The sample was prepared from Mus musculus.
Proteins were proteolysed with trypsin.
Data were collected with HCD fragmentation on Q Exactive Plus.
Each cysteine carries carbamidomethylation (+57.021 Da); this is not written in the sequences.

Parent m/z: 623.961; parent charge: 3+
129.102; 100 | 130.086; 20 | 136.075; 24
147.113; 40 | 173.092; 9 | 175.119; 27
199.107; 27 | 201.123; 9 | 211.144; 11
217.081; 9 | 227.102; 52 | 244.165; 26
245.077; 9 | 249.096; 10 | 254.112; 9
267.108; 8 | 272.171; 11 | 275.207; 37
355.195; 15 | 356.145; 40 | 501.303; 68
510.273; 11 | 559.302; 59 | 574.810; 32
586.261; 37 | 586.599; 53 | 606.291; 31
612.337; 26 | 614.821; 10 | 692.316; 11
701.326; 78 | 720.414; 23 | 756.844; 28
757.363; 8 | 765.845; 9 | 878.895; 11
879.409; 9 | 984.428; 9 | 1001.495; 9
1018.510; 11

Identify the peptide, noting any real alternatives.
#1 LPEEPSSEDEQQPEKK - confident

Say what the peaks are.
y1-H2O at 129.102, y1-NH3 at 130.086, y1 at 147.113, b2 at 211.144, y2 at 275.207, internal-PEK at 355.195, internal-PEE at 356.145, y4 at 501.303, y5-NH3 at 612.337, y12-H2O++ at 692.316, y12++ at 701.326, y13-H2O++ at 756.844, y13++ at 765.845, y15++ at 878.895, y8 at 1001.495

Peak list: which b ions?
b2.

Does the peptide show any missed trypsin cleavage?
1 left uncut: after K15.